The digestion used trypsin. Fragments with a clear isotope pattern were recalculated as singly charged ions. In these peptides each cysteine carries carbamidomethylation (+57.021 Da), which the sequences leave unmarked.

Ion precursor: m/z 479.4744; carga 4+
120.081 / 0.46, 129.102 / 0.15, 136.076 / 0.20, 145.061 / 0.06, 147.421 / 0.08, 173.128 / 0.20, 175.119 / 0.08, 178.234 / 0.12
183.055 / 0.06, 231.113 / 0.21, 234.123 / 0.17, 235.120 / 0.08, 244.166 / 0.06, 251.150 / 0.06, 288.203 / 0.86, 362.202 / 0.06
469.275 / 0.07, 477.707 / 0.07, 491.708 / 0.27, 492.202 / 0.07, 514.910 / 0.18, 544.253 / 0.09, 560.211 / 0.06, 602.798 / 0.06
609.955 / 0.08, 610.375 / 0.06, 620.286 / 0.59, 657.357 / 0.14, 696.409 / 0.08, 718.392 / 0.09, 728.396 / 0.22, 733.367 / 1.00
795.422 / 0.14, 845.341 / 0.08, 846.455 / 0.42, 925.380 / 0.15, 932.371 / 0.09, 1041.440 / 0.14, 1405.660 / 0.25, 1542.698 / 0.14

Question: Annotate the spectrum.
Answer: 136.076 (imm Y); 145.061 (b2); 175.119 (y1); 251.150 (internal-LH); 288.203 (y2); 514.910 (y13^3+); 609.955 (y16^3+); 620.286 (y5); 733.367 (y6); 846.455 (y7); 932.371 (b9); 1405.660 (y12); 1542.698 (y13)

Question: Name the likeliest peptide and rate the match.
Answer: SGDLHSDGYHLLGCDLR
P(correct): 0.99
Could also be: n/a

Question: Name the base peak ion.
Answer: The identity of the m/z 733.367 peak is y6: the last 6 residues (LGCDLR), charge 1+.

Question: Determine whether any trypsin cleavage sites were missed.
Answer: It has none.

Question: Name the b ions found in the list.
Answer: b2 and b9.

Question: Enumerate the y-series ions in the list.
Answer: y1, y2, y5, y6, y7, y12, y13 and y16.